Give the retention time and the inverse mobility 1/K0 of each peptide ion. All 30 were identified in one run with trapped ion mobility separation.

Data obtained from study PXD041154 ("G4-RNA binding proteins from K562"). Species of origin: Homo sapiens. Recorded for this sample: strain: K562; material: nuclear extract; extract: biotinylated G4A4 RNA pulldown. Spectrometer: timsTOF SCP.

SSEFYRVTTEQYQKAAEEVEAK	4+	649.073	27.8	0.895
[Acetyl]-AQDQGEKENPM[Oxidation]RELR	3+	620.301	12.3	0.881
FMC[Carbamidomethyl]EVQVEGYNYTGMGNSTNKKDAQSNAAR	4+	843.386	23.1	1.027
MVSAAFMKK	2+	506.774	16.3	0.854
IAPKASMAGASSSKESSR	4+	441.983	8.2	0.769
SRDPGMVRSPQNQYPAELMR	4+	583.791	20.1	0.874
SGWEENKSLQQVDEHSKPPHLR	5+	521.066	17.3	0.832
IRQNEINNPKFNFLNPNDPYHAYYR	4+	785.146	26.7	0.998
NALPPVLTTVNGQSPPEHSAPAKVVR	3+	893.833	21.8	1.024
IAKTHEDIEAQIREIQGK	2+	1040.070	20.6	1.153
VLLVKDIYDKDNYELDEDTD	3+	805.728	29.9	0.925
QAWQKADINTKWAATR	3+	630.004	19.6	0.912
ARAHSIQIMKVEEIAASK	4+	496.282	19.5	0.846
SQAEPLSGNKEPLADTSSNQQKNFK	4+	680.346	15.6	0.965
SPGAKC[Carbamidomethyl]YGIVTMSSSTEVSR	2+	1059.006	20.3	1.170
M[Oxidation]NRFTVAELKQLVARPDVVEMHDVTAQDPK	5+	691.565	29.9	0.971
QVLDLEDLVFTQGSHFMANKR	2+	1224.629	39.8	1.395
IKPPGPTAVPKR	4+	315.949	11.5	0.668
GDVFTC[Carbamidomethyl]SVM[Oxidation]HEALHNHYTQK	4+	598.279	18.4	0.847
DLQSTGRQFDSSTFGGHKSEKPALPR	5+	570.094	19.0	0.868
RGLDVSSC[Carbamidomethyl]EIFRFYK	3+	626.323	29.7	0.888
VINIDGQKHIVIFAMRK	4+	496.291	23.7	0.769
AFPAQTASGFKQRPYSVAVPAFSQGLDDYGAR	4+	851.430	30.4	1.073
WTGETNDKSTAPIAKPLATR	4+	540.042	16.0	0.889
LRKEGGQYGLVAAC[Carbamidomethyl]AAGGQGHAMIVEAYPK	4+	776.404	23.1	1.043
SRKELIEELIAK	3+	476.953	24.7	0.818
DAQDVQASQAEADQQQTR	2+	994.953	12.8	1.086
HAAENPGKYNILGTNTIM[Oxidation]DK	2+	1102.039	19.1	1.207
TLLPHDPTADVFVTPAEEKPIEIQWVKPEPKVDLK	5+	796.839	32.1	1.042
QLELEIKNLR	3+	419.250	24.4	0.772